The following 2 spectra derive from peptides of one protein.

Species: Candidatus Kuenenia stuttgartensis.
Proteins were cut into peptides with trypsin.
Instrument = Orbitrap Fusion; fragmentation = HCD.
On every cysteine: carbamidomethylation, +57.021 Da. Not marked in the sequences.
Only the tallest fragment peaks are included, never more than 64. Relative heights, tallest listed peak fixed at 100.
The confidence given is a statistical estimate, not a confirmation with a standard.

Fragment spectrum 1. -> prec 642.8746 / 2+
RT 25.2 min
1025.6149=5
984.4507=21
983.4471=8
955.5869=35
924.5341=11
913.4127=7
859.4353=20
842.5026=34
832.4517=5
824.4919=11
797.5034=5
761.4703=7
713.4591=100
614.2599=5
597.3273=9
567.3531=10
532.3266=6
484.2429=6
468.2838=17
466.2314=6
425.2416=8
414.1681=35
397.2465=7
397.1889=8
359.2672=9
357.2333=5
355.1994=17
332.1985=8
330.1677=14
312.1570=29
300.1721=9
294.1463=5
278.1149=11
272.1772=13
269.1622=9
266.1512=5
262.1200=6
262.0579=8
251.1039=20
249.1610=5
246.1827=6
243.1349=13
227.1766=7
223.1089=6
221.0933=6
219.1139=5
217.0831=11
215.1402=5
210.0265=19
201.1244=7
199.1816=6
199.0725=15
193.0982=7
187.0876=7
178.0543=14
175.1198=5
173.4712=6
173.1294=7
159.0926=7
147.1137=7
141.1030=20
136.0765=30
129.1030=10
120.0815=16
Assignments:
* 147.1137 = y1 +K
* 246.1827 = y2 +V
* 359.2672 = y3 +I
* 713.4591 = y7
* 357.2333 = y7²⁺
* 842.5026 = y8 +E
* 955.5869 = y9 +L
* 217.0831 = b2 +ES
* 330.1677 = b3 +I
* 129.1030 = y1-H2O
* 824.4919 = y8-H2O
* 199.0725 = b2-H2O
* 312.1570 = b3-H2O
* 425.2416 = b4-H2O
* 355.1994 = internal-PSAV
* 468.2838 = internal-PSAVI
* 567.3531 = internal-PSAVIV
First choice: ESILEPSAVIVK
Conf.: 99%

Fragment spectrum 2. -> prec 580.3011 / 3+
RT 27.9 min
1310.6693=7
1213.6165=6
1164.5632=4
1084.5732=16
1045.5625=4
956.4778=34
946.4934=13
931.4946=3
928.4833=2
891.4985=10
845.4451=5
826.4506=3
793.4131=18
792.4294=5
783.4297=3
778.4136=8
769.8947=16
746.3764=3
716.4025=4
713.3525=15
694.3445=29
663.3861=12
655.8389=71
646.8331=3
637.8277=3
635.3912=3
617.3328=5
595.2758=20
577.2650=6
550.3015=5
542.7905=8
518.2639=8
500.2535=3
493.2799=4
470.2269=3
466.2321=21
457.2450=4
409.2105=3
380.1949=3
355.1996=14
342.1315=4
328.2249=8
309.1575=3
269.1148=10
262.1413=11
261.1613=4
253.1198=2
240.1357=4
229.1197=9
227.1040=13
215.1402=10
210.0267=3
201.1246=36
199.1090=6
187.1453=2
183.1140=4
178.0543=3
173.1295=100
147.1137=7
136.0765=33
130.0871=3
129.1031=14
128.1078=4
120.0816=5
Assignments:
* 147.1137 = y1 +K
* 262.1413 = y2 +D
* 409.2105 = y3 +F
* 466.2321 = y4 +G
* 595.2758 = y5 +E
* 694.3445 = y6 +V
* 793.4131 = y7 +V
* 956.4778 = y8 +Y
* 1084.5732 = y9 +K
* 542.7905 = y9²⁺
* 1213.6165 = y10 +E
* 1310.6693 = y11 +P
* 655.8389 = y11²⁺
* 713.3525 = y12²⁺ +D
* 769.8947 = y13²⁺ +I
* 201.1246 = b2 +SI
* 783.4297 = b7
* 946.4934 = b8 +Y
* 1045.5625 = b9 +V
* 129.1031 = y1-H2O
* 130.0871 = y1-NH3
* 577.2650 = y5-H2O
* 470.2269 = y8-NH3²⁺
* 646.8331 = y11-H2O²⁺
* 183.1140 = b2-H2O
* 928.4833 = b8-H2O
* 173.1295 = a2
* 199.1090 = internal-PE-CO
* 227.1040 = internal-PE
* 229.1197 = internal-ID
* 342.1315 = internal-DPE
* 355.1996 = internal-PEK
* 518.2639 = internal-PEKY
* 617.3328 = internal-PEKYV
* 716.4025 = internal-PEKYVV
* 120.0816 = immonium F
* 136.0765 = immonium Y
First choice: SIIDPEKYVVEGFDK
Conf.: 99%

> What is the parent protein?
Hypothetical (Diheme) protein (KsCSTR_07890, Q1PZE6, Kuenenia stuttgartiensis).

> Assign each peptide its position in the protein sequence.
SIIDPEKYVVEGFDK (100-114), ESILEPSAVIVK (223-234).

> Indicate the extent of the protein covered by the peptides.
In residues: 27 of 316, or 9%.